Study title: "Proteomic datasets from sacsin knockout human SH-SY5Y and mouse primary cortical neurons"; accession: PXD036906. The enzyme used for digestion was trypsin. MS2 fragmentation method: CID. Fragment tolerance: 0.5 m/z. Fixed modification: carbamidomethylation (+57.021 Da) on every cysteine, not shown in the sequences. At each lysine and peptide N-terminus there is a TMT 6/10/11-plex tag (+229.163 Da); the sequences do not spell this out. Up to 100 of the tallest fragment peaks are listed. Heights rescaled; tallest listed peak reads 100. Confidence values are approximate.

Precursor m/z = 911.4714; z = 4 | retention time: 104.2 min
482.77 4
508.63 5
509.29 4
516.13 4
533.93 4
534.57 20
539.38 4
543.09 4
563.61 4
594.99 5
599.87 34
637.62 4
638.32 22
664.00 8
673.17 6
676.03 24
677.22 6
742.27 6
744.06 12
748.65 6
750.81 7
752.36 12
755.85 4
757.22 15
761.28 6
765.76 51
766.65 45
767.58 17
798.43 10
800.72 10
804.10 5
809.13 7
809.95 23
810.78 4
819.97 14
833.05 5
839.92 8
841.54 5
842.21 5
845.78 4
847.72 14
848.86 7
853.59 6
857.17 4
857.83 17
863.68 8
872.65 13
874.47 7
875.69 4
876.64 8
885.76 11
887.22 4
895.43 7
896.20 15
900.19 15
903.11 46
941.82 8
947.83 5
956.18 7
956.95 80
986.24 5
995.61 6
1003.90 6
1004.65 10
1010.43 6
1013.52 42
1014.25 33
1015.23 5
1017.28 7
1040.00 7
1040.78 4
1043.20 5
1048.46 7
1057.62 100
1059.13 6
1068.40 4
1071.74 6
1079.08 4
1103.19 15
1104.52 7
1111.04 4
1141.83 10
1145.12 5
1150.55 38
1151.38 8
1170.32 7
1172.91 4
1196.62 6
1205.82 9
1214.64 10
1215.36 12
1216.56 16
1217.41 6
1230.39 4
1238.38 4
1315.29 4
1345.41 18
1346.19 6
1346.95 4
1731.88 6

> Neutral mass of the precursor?
3641.856 Da, found by subtracting 1.00728 from the m/z and multiplying the difference by 4.

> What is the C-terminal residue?
K, lysine.

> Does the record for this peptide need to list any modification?
Negative.

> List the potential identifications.
VDQNDNTSLQWSNPAQQTLYFDDKK
How sure: 0.99

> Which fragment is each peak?
638.32 [y12+++] | 676.03 [y13+++] | 800.72 [b12-H2O++] | 847.72 [y17+++] | 872.65 [y10++] | 956.95 [y12++] | 1004.65 [y13-H2O++] | 1013.52 [y13++] | 1150.55 [y15++] | 1214.64 [y16++] | 1216.56 [b9+] | 1217.41 [b9+ M+1] | 1731.88 [b13+]

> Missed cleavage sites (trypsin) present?
1 found, after K24.

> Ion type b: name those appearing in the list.
b9 and b13.

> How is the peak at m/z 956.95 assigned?
Identity of m/z 956.95: y12++ - the last 12 residues (PAQQTLYFDDKK), charge 2+.